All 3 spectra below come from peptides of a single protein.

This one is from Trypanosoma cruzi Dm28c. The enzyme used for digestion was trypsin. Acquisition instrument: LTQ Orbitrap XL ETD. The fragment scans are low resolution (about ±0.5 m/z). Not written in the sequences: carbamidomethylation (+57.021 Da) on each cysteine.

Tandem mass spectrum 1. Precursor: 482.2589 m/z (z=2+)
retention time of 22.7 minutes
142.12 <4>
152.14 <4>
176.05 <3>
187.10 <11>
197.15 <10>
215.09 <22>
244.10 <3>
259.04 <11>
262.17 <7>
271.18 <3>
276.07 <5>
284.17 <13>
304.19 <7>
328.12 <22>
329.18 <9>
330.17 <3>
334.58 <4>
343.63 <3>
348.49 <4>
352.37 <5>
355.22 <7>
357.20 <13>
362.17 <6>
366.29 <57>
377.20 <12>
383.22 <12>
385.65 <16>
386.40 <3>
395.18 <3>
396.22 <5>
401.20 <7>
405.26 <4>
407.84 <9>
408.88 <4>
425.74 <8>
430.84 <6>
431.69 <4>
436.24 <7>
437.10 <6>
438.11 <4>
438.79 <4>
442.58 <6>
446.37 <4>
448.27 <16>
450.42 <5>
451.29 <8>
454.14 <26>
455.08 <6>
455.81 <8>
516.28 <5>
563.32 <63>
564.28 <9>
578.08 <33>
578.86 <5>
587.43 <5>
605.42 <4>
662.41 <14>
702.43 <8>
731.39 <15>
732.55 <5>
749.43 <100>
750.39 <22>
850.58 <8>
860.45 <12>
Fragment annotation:
- 276.07: y2
- 377.20: y3
- 448.27: y4
- 563.32: y5
- 662.41: y6
- 749.43: y7
- 850.58: y8
- 425.74: y8^2
- 215.09: b2
- 401.20: b4
- 516.28: b5
- 587.43: b6
- 731.39: y7-18
- 366.29: y7-18^2
- 197.15: b2-18
- 284.17: b3-18
- 383.22: b4-18
- 187.10: a2
- 564.28: y5 13C
- 732.55: y7-18 13C
- 750.39: y7 13C
Peptide matches:
1. LTSVDATTR - confident

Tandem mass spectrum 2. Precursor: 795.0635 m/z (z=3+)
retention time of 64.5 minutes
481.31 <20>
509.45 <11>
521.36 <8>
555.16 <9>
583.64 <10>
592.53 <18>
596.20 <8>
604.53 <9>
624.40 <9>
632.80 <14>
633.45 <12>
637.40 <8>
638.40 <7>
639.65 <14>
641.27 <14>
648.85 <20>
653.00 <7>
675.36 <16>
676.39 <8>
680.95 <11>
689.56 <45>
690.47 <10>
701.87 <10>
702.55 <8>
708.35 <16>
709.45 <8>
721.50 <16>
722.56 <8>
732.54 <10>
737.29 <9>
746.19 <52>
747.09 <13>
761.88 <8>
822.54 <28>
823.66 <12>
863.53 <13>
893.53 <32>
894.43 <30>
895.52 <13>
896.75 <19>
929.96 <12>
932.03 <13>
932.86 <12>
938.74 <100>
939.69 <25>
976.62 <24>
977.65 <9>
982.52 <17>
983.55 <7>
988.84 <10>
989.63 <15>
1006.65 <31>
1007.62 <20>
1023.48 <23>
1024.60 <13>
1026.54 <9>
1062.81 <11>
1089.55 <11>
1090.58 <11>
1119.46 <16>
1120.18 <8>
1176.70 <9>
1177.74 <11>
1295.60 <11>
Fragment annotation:
- 521.36: y4
- 592.53: y5
- 721.50: y6
- 822.54: y7
- 893.53: y8
- 1006.65: y9
- 1176.70: y11
- 653.00: y12^2
- 982.52: b9
- 604.53: b11^2
- 632.80: b12^2
- 689.56: b13^2
- 746.19: b14^2
- 896.75: b17^2
- 932.03: b18^2
- 1062.81: b20^2
- 1119.46: b21^2
- 722.56: y6 13C
- 983.55: b9 13C
- 1007.62: y9 13C
Peptide matches:
1. VSGIHDEDEPQGIIATEANFLK - confident

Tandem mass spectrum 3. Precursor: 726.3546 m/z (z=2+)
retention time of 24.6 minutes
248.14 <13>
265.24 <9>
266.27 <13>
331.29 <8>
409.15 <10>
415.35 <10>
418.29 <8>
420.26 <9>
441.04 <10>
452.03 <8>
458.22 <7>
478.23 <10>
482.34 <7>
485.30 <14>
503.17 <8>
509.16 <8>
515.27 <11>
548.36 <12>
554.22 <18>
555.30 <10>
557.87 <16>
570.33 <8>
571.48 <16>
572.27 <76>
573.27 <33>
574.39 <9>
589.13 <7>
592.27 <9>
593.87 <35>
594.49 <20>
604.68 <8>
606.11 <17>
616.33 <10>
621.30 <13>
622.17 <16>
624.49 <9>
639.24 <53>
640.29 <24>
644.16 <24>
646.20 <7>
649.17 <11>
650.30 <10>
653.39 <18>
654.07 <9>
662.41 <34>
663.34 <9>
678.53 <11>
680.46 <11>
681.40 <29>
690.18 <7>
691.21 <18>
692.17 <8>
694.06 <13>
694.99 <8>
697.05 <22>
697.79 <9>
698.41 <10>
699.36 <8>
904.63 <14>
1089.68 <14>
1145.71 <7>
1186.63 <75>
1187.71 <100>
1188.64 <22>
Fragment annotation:
- 548.36: y4
- 1089.68: y11
- 1186.63: y12
- 593.87: y12^2
- 266.27: b3
- 420.26: b5
- 662.41: b9
- 904.63: b11
- 1145.71: b13
- 418.29: y3-17
- 248.14: b3-18
- 663.34: b9 13C
Peptide matches:
1. GAHPGGGGAIELQCK - confident

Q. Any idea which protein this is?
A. RNA 3'-terminal phosphate cyclase-like protein (TCDM_03424, V5DKG4).

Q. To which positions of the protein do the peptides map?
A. VSGIHDEDEPQGIIATEANFLK (26-47), GAHPGGGGAIELQCK (149-163), LTSVDATTR (168-176).

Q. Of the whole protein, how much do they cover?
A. Out of 362 residues, 46; that is 13%.